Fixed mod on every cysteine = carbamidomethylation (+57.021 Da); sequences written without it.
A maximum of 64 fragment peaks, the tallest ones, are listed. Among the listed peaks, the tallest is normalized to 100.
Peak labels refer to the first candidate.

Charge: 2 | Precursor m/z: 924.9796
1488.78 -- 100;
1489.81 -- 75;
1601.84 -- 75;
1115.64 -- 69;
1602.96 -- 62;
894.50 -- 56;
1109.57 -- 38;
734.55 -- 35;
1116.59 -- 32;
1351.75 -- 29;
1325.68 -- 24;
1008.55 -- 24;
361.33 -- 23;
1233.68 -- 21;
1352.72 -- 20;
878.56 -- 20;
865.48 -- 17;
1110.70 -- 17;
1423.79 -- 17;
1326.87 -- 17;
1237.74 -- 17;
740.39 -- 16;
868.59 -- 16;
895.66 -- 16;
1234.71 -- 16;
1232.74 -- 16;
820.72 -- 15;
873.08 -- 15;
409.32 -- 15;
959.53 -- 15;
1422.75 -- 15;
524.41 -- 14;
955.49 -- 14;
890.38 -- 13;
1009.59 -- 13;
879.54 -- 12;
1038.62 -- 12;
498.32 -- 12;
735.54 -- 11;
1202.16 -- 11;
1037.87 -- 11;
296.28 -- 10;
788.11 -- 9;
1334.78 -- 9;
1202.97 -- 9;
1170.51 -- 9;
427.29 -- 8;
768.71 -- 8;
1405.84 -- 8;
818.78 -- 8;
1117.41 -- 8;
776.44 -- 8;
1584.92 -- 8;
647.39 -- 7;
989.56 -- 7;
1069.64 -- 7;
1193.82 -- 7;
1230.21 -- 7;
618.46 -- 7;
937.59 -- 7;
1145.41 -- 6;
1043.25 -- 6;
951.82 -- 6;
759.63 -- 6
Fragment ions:
361.33,y3
524.41,y4
734.55,y6
894.50,y7
1008.55,y8
1109.57,y9
1237.74,y10
1351.75,y11
1422.75,y12
768.71,y13++
427.29,b4
498.32,b5
740.39,b7
955.49,b9
1115.64,b10
1325.68,b12
1488.78,b13
1601.84,b14
1334.78,y11-NH3
1405.84,y12-NH3
759.63,y13-H2O++
296.28,b3-H2O
409.32,b4-H2O
937.59,b9-H2O
1584.92,b14-NH3
735.54,y6 iso1
895.66,y7 iso1
1009.59,y8 iso1
1110.70,y9 iso1
1116.59,b10 iso1
1326.87,b12 iso1
1352.72,y11 iso1
1489.81,b13 iso1
1602.96,b14 iso1
ID: [Formyl]-AITIANQTNCPLYITK (very likely)
Modifications: formylation on the N-terminus | Monoisotopic mass: 1847.9451 Da | Precursor mass error: -0.3 ppm | Share of listed intensity explained: 73% | Backbone bonds with an ion: 11 of 15 | Protein's organism: Homo sapiens | Residues the ladder does not order: A1-T3, P11-L12, T15-K16

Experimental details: The sample was sourced from Homo sapiens. BioID proximity biotinylation was used to map the in-cell neighbours of the invadopodia protein Tks5 in MDA-MB-231 breast cancer cells seeded on gelatin. Biotinylated proteins captured from cells expressing full-length Tks5-BirA*, PX-domain-deleted Tks5-BirA* (short form, not localized to invadopodia) or BirA* alone were compared by label-free quantification, with biological duplicates each injected three times. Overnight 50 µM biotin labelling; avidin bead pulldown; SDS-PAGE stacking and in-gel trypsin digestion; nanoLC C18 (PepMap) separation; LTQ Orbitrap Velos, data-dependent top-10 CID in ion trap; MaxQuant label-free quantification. Sample conditions: strain: MDA-MB-231; material: cells; extract: avidin pulldown of biotinylated proteins. Proteins were digested with trypsin. The mass spectrometer used for acquisition was LTQ Orbitrap Velos. Fragment m/z values are accurate only to about 0.5.